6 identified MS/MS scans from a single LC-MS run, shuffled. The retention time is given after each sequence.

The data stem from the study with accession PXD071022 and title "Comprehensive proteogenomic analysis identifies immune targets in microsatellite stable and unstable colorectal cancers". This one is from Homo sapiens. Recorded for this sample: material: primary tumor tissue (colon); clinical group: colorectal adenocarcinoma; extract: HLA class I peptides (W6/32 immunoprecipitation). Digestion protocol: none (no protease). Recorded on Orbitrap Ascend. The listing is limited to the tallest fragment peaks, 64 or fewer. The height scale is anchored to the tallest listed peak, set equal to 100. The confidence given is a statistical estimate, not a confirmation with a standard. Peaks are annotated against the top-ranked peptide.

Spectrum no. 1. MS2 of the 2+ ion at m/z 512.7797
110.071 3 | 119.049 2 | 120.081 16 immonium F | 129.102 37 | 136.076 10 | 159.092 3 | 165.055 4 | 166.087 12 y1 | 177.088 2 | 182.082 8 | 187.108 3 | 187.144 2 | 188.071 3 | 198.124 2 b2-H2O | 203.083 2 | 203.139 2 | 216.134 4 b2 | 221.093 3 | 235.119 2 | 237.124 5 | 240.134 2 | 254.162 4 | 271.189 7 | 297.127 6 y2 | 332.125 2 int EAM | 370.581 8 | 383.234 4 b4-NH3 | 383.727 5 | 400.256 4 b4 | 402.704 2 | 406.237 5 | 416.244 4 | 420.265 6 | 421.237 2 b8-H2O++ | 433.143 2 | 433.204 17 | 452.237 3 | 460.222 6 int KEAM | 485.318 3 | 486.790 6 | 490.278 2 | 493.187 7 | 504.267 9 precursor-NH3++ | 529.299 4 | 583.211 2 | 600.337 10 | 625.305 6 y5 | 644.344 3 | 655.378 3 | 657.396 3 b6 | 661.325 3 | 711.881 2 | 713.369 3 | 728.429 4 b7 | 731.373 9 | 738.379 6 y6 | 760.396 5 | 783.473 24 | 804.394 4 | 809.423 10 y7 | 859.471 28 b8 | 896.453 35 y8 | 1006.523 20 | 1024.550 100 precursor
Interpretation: KSALKEAMF
Conf.: 0.99
Close rivals: none in contention
Retention time: 50.8 min

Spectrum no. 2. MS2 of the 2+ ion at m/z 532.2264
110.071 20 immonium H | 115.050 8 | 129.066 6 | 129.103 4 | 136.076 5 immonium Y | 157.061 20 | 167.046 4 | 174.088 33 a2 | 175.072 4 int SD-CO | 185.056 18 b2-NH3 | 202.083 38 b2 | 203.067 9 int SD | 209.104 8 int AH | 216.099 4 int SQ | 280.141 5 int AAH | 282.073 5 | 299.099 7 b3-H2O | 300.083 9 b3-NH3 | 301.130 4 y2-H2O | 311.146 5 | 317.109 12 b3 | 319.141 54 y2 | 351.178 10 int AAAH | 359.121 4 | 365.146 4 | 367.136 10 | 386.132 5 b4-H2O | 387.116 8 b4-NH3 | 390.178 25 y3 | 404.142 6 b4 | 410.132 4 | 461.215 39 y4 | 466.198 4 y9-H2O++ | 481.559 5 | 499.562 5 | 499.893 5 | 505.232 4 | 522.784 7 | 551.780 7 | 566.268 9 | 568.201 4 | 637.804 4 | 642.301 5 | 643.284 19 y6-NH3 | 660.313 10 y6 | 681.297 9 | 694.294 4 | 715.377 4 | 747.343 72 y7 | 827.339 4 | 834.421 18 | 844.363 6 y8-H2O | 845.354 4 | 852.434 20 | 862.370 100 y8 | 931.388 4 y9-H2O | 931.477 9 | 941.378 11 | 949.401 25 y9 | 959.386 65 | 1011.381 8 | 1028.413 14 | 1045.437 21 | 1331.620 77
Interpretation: NSDSQAAAHY
Conf.: 0.99
Close rivals: none in contention
Retention time: 19.4 min

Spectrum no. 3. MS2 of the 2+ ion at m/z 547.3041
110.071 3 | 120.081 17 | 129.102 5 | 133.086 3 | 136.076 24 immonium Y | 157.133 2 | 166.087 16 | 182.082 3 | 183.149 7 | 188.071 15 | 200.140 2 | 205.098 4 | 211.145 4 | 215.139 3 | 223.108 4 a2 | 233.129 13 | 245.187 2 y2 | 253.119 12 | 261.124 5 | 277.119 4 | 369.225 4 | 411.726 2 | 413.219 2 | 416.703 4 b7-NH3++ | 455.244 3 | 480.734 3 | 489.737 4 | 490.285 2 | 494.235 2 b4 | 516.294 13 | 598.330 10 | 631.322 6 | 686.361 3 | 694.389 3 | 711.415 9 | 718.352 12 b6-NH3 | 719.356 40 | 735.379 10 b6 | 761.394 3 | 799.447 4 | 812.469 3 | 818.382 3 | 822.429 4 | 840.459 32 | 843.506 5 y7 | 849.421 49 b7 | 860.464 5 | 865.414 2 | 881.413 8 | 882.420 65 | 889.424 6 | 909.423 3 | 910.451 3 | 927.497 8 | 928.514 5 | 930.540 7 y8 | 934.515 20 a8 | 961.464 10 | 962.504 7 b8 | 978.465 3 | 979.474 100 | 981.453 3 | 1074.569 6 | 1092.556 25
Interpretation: YSSRIQNLL
Conf.: 0.99
Close rivals: none in contention
Likely interfering peptide: LPYSDFPRP, charge 2, m/z 546.28; its peaks: 211.145 b2, 369.225 y3, 516.294 y4, 631.322 y5, 881.413 y7, 978.465 y8
Retention time: 75.0 min

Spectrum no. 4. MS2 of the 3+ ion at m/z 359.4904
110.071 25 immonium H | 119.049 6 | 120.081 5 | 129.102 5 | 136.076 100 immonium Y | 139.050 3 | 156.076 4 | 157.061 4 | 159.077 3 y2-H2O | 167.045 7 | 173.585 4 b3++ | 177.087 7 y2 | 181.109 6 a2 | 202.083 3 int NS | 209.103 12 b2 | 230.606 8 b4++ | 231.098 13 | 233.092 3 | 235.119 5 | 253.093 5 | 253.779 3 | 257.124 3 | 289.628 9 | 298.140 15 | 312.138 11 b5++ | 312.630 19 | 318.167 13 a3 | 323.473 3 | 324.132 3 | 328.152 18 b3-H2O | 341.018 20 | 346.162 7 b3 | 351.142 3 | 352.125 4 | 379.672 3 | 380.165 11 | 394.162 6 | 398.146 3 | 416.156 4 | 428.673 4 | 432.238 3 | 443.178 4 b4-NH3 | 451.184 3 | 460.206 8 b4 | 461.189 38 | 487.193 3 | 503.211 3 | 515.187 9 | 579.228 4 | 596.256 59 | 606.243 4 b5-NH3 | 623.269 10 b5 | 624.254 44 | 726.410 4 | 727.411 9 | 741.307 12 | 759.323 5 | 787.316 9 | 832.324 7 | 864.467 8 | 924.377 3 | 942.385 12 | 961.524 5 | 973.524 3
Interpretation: HAHNYYNSA
Conf.: 0.99
Close rivals: none in contention
Retention time: 20.2 min

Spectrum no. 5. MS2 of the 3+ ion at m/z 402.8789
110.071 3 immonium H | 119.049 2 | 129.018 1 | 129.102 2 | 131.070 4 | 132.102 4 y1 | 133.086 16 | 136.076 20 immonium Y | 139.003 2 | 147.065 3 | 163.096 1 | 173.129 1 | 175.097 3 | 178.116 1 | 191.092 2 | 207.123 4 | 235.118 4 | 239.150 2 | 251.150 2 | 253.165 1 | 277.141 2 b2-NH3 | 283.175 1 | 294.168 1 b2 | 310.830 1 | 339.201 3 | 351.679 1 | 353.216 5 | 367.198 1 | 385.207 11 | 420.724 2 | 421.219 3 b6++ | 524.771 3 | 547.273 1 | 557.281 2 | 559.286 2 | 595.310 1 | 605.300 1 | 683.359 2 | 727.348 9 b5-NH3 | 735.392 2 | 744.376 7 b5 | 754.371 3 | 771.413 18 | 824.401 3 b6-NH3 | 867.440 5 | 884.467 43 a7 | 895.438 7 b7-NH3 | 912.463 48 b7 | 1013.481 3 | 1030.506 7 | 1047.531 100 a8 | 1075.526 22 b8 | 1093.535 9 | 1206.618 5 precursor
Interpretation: HRMYRPAYL
Conf.: 0.99
Close rivals: none in contention
Retention time: 44.7 min

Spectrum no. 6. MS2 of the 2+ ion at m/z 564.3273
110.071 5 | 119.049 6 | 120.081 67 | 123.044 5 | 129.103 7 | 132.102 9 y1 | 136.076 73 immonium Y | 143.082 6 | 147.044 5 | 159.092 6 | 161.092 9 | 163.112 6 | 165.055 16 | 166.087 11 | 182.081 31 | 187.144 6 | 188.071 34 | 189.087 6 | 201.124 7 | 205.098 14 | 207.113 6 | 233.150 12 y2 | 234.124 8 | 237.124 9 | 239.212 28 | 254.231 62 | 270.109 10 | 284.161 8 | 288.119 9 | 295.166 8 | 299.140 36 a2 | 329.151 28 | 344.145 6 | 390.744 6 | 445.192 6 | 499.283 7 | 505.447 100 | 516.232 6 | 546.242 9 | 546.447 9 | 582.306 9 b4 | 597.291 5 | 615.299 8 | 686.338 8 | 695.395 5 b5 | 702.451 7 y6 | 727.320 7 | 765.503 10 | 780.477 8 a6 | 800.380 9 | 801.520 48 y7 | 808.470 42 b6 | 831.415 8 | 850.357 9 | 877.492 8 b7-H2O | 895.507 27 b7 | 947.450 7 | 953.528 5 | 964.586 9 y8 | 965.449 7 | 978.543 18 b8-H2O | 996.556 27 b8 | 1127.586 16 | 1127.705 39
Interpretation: YYVRILSTI
Conf.: 0.99
Close rivals: none in contention
Retention time: 95.5 min